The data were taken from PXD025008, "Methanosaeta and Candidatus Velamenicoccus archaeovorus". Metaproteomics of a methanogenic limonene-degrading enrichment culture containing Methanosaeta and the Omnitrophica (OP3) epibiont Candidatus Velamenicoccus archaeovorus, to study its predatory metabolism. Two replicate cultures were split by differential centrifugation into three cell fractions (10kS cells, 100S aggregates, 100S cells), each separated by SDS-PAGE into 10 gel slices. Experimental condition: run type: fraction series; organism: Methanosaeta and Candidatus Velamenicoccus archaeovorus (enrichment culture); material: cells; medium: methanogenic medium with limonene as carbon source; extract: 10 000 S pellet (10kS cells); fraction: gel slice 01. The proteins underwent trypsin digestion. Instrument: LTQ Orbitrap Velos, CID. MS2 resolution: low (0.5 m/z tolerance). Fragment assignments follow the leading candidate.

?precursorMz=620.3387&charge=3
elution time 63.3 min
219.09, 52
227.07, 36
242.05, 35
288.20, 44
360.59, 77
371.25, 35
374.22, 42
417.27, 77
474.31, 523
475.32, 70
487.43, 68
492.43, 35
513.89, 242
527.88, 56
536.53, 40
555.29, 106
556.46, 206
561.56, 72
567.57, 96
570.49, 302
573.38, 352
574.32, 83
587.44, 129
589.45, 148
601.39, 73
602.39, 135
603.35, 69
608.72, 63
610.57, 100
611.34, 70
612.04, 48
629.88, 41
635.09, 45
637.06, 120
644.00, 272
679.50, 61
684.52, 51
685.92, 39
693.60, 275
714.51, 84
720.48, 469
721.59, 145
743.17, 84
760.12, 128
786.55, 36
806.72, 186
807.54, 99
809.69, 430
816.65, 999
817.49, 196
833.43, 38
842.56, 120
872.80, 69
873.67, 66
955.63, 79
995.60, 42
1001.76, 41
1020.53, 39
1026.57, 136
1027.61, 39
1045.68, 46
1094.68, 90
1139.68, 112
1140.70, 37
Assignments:
y4	474.31
y6	720.48
y14^2+	809.69
y5	573.38
b10^2+	570.49
b12^2+	693.60
b11^2+	644.00
b9^2+	513.89
y6 isotope	721.59
b9	1026.57
y13^2+	760.12
b10	1139.68
y5-H2O	555.29
b5	610.57
y5 isotope	574.32
y3	417.27
y4 isotope	475.32
b12-H2O^2+	684.52
y2	288.20
b9 isotope	1027.61
b10 isotope	1140.70
b14^2+	786.55
Proposed peptide: LQVLRDADDIFVGEIR
Confidence: confident, 99%
Alternative assignments: none found
Modifications: none | Monoisotopic mass: 1857.9949 Da | Precursor error: -0.3 ppm | Explained intensity: 49% | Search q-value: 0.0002 | Observed mass: 1857.994 Da